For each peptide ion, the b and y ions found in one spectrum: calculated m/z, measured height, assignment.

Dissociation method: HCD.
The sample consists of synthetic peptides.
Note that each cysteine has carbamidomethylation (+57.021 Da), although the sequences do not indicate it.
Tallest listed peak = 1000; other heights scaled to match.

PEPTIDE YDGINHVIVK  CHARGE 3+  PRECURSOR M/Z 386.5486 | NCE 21
147.113(120) [y1+]
246.181(70) [y2+]
279.098(140) [b2+]
298.200(20) [y5++]
336.119(10) [b3+]
350.656(20) [b6++]
355.221(130) [y6++]
359.265(50) [y3+]
411.763(50) [y7++]
440.274(780) [y8++]
458.334(40) [y4+]
497.788(1000) [y9++]
595.393(40) [y5+]
700.305(10) [b6+]
709.436(110) [y6+]
912.457(10) [b8+]

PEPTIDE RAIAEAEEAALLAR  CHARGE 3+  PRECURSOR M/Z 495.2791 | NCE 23
175.119(120) [y1+]
236.666(60) [y4++]
246.156(380) [y2+]
271.158(30) [b5++]
272.184(40) [y5++]
306.677(130) [b6++]
307.703(70) [y6++]
341.230(70) [b3+]
359.240(720) [y3+]
371.198(250) [b7++]
372.224(40) [y7++]
412.267(130) [b4+]
435.719(630) [b8++]
436.745(30) [y8++]
471.238(660) [b9++]
472.264(40) [y9++]
472.324(920) [y4+]
506.757(310) [b10++]
541.309(560) [b5+]
543.361(1000) [y5+]
563.299(80) [b11++]
612.346(650) [b6+]
614.398(740) [y6+]
619.841(20) [b12++]
741.389(610) [b7+]
743.441(420) [y7+]
870.432(440) [b8+]
872.484(70) [y8+]
941.469(120) [b9+]
943.521(20) [y9+]
1012.506(200) [b10+]
1125.590(40) [b11+]

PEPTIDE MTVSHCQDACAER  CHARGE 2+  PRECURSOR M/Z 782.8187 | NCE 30
175.119(170) [y1+]
233.095(200) [b2+]
304.162(30) [y2+]
375.199(50) [y3+]
419.196(40) [b4+]
535.229(50) [y4+]
556.255(110) [b5+]
573.724(670) [y9++]
606.266(390) [y5+]
617.240(680) [y10++]
666.775(380) [y11++]
716.285(50) [b6+]
717.298(290) [y12++]
721.293(160) [y6+]
849.352(360) [y7+]
959.371(140) [b8+]
1009.383(1000) [y8+]
1030.408(30) [b9+]
1146.442(370) [y9+]
1233.474(460) [y10+]
1332.542(120) [y11+]

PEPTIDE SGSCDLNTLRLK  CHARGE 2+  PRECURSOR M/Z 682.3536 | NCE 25
145.061(120) [b2+]
147.113(340) [y1+]
232.093(170) [b3+]
260.197(370) [y2+]
392.123(140) [b4+]
416.298(590) [y3+]
429.282(30) [y7++]
507.150(820) [b5+]
529.382(310) [y4+]
552.759(390) [b10++]
566.811(610) [y9++]
609.301(90) [b11++]
610.327(910) [y10++]
620.234(210) [b6+]
630.430(600) [y5+]
638.838(440) [y11++]
734.277(70) [b7+]
744.473(1000) [y6+]
835.325(80) [b8+]
857.557(940) [y7+]
948.409(30) [b9+]
972.584(580) [y8+]
1104.510(270) [b10+]
1132.614(150) [y9+]
1217.594(260) [b11+]
1219.646(100) [y10+]

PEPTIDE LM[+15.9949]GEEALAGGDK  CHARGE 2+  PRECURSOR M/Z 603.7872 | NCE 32
147.113(60) [y1+]
261.127(270) [b2+]
262.140(40) [y2+]
318.148(50) [b3+]
319.161(60) [y3+]
376.183(270) [y4+]
447.220(310) [y5+]
547.245(130) [y11++]
560.304(180) [y6+]
631.341(210) [y7+]
647.271(30) [b6+]
760.384(250) [y8+]
889.426(80) [y9+]
946.448(1000) [y10+]
1093.483(80) [y11+]

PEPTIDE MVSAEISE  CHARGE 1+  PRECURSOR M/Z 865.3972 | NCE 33
231.116(850) [b2+]
235.092(625) [y2+]
318.148(650) [b3+]
348.177(175) [y3+]
389.185(300) [b4+]
518.228(1000) [b5+]
631.312(100) [b6+]

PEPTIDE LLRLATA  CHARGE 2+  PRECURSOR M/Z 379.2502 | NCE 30
191.103(470) [y2+]
227.175(140) [b2+]
262.140(110) [y3+]
284.202(100) [b5++]
383.277(200) [b3+]
496.361(150) [b4+]
531.325(510) [y5+]
567.398(1000) [b5+]
644.409(710) [y6+]
668.445(330) [b6+]

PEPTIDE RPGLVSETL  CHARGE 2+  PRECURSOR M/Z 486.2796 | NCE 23
132.102(400) [y1+]
233.150(550) [y2+]
254.161(50) [b2+]
305.687(10) [b6++]
362.192(30) [y3+]
370.208(120) [b7++]
420.732(490) [b8++]
424.267(90) [b4+]
449.224(40) [y4+]
523.335(310) [b5+]
548.293(30) [y5+]
610.367(150) [b6+]
739.410(1000) [b7+]
840.457(800) [b8+]